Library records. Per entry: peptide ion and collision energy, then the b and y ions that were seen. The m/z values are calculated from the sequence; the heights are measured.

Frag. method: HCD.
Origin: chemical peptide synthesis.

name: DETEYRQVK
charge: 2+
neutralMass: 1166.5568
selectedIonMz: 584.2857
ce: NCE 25
mz_array: [147.113,245.077,246.181,346.124,347.206,374.240,411.727,461.699,462.251,475.167,511.233,526.772,530.341,638.230,693.404,794.332,822.447,922.390,923.495,1021.458]
intensity_array: [41,40,10,14,3,4,6,13,96,7,7,100,10,2,30,8,19,22,27,51]
label: ["y1","b2","y2","b3","y5^2","y3","y6^2","b7^2","y7^2","b4","b8^2","y8^2","y4","b5","y5","b6","y6","b7","y7","b8"]

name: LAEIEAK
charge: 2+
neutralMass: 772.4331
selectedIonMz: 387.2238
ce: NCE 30
mz_array: [147.113,185.128,218.150,314.171,347.193,460.277,589.319,660.356]
intensity_array: [44,52,83,34,48,40,58,100]
label: ["y1","b2","y2","b3","y3","y4","y5","y6"]

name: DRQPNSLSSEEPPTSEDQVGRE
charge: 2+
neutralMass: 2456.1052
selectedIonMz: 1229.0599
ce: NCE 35
mz_array: [148.060,272.135,304.162,361.183,400.194,460.251,588.310,607.786,611.290,698.322,703.337,811.406,832.380,898.438,919.412,985.470,1020.459,1114.512,1117.512,1155.533,1171.546,1214.565]
intensity_array: [1,35,5,14,20,11,100,3,8,6,22,8,4,6,8,3,5,15,7,11,51,70]
label: ["y1","b2","y2","y3","b3","y4","y5","y11^2","b5","b6","y6","b7","y7","b8","y8","b9","y9","b10","y10","b21^2","y21^2","y11"]

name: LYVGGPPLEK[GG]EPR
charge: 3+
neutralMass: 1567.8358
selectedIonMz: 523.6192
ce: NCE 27
mz_array: [175.119,272.172,277.155,322.180,376.223,401.214,490.266,491.769,540.296,568.807,587.319,597.317,643.352,646.852,684.372,728.383,772.395,797.456,885.479,982.532,1079.584,1136.606,1193.627]
intensity_array: [3,26,49,2,3,8,5,6,98,34,4,64,17,100,2,21,22,1,9,39,3,1,6]
label: ["y1","y2","b2","y4^2","b3","y3","b5","y7^2","y8^2","y9^2","b6","y10^2","y4","y11^2","b7","y12^2","y5","b8","y6","y7","y8","y9","y10"]

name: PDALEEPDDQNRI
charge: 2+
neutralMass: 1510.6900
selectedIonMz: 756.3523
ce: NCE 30
mz_array: [213.087,284.124,288.203,397.208,402.246,429.209,526.251,530.305,645.331,655.293,690.805,760.358,857.411,867.373,982.400,986.454,1115.496,1228.580,1299.618,1414.645]
intensity_array: [32,74,2,23,3,3,20,13,13,19,2,2,100,2,2,41,49,17,11,8]
label: ["b2","b3","y2","b4","y3","y7^2","b5","y4","y5","b6","b12^2","y6","y7","b8","b9","y8","y9","y10","y11","y12"]

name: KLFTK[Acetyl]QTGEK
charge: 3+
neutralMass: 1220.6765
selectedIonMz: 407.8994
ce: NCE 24
mz_array: [147.113,217.616,242.186,276.155,281.645,330.708,333.177,366.698,389.255,394.737,417.222,434.225,445.261,490.302,490.756,538.293,547.298,562.283,660.408,732.389,788.466]
intensity_array: [29,5,12,6,3,18,45,12,23,2,13,100,4,29,5,5,5,53,28,7,9]
label: ["y1","y4^2","b2","y2","y5^2","b5^2","y3","y6^2","b3","b6^2","y7^2","y4","b7^2","b4","y8^2","b9^2","y9^2","y5","b5","y6","b6"]